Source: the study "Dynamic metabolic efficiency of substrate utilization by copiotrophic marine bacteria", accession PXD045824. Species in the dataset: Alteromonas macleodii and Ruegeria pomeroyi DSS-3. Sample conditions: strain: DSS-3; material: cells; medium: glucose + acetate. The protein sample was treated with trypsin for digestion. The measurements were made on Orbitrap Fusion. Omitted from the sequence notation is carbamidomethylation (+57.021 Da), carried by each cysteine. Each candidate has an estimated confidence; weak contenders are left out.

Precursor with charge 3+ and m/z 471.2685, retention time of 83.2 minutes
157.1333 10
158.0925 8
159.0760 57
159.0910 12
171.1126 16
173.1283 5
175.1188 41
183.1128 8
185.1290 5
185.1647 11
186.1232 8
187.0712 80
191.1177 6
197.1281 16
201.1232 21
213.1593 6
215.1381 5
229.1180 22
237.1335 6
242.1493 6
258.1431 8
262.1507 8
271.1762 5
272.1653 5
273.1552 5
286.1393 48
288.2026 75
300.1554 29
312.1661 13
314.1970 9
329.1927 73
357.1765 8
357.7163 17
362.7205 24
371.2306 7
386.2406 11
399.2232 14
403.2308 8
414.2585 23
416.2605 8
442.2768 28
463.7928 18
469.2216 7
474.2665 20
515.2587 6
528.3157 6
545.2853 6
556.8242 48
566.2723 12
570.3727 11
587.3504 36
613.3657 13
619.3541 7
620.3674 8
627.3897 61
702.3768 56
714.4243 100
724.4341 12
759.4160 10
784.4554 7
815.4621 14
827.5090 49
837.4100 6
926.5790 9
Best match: GEIGEVLSGKIPGR
P(correct): 0.99
Close rivals: nothing close
Modified residues: none
Chemical formula: C61H106N18O20
Error: +0.4 ppm
Matched intensity: 68%
Bonds covered: 11 of 13
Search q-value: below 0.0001
Taxon: Ruegeria pomeroyi
Observed mass: 1410.784 Da
Assignments:
mz,ion
175.1188,y1
329.1927,y3
442.2768,y4
570.3727,y5
627.3897,y6
314.1970,y6(2+)
714.4243,y7
357.7163,y7(2+)
827.5090,y8
414.2585,y8(2+)
926.5790,y9
463.7928,y9(2+)
528.3157,y10(2+)
556.8242,y11(2+)
613.3657,y12(2+)
187.0712,b2
300.1554,b3
357.1765,b4
158.0925,y1-NH3
312.1661,y3-NH3
159.0760,a2
171.1126,int(IG)
173.1283,int(LS-CO)
183.1128,int(LS-H2O)
185.1647,int(VL-CO)
186.1232,int(GK)
201.1232,int(LS)
213.1593,int(VL)
229.1180,int(EV)
258.1431,int(LSG)
273.1552,int(SGK)
286.1393,int(GEV)
386.2406,int(LSGK)
399.2232,int(IGEV)